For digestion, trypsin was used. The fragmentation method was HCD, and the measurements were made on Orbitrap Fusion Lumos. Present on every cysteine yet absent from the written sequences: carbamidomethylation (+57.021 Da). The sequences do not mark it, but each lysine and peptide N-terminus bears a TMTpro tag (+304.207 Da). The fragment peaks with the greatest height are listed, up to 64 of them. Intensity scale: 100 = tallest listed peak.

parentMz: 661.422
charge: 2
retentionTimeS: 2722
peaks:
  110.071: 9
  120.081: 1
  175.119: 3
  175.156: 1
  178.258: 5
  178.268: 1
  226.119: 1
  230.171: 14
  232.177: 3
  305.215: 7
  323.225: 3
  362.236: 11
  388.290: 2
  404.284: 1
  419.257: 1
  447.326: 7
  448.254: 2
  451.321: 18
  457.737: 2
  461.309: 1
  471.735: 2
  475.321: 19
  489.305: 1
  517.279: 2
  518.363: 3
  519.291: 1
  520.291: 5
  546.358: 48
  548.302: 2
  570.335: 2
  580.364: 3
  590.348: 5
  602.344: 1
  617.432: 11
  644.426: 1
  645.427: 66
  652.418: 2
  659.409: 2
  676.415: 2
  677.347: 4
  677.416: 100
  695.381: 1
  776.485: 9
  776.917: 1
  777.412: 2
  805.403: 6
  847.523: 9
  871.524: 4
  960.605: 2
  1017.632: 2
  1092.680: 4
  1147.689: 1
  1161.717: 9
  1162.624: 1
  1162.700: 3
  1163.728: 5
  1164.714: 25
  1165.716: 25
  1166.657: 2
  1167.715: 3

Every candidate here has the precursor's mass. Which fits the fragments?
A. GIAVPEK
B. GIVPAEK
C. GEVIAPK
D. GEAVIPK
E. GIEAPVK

A, namely GIAVPEK. Matching the b and y ions to the spectrum gives 11 for A, 7 for B, 5 for C, 4 for D and 6 for E.

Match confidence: 0.99
Identified fragments: 451.321: y(1)+, 580.364: y(2)+, 677.416: y(3)+, 776.485: y(4)+, 847.523: y(5)+, 960.605: y(6)+, 362.236: b(1)+, 475.321: b(2)+, 546.358: b(3)+, 645.427: b(4)+, 871.524: b(6)+, 659.409: y(3)-H2O+, 447.326: a(2)+, 518.363: a(3)+, 617.432: a(4)+, 652.418: p-H2O++, 305.215: intact tag